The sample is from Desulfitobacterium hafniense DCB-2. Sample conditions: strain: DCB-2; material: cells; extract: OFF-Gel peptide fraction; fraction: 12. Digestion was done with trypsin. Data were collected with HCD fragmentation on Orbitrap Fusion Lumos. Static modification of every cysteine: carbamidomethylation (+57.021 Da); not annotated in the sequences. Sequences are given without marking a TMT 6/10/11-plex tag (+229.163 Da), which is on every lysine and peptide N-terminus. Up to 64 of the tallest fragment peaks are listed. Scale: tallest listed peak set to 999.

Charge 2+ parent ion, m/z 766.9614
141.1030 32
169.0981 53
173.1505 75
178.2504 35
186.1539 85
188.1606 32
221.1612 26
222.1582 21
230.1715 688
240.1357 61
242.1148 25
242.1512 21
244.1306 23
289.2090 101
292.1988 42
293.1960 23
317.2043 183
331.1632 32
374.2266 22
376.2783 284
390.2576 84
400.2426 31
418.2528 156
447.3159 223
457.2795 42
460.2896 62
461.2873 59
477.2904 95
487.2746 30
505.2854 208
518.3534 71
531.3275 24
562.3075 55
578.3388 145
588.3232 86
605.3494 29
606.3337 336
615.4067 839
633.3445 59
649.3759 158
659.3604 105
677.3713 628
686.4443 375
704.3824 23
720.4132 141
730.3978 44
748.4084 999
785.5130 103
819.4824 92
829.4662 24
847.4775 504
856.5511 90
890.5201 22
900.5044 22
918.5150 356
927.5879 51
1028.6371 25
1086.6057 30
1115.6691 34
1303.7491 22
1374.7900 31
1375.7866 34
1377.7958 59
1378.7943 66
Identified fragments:
376.2783 y1+ +K
447.3159 y2+ +A
518.3534 y3+ +A
615.4067 y4+ +P
686.4443 y5+ +A
785.5130 y6+ +V
856.5511 y7+ +A
927.5879 y8+ +A
1028.6371 y9+ +T
1115.6691 y10+ +S
317.2043 b1+ +S
418.2528 b2+ +T
505.2854 b3+ +S
606.3337 b4+ +T
677.3713 b5+ +A
748.4084 b6+ +A
847.4775 b7+ +V
918.5150 b8+ +A
1086.6057 b10+ +PA
400.2426 b2-H2O+
487.2746 b3-H2O+
588.3232 b4-H2O+
659.3604 b5-H2O+
730.3978 b6-H2O+
829.4662 b7-H2O+
900.5044 b8-H2O+
289.2090 a1+
390.2576 a2+
477.2904 a3+
578.3388 a4+
649.3759 a5+
720.4132 a6+
819.4824 a7+
890.5201 a8+
141.1030 AP-CO internal
169.0981 AP internal
240.1357 APA internal
242.1512 AAV internal
244.1306 TAA internal
331.1632 STAA internal
230.1715 intact tag
Proposed sequence: STSTAAVAPAAK (almost certain)
Elemental formula: C61[13C]8H119N15[15N]2O21
Monoisotopic mass: 1531.8976 Da
Share of listed intensity explained: 89%
Bonds covered: 11 of 11
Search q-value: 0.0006
Source protein: Peptidoglycan-binding LysM (Dhaf_2242, B8FSR2)
Measured neutral mass: 1531.908 Da
Termini: one end was not made by the enzyme
Residues the ladder does not order: none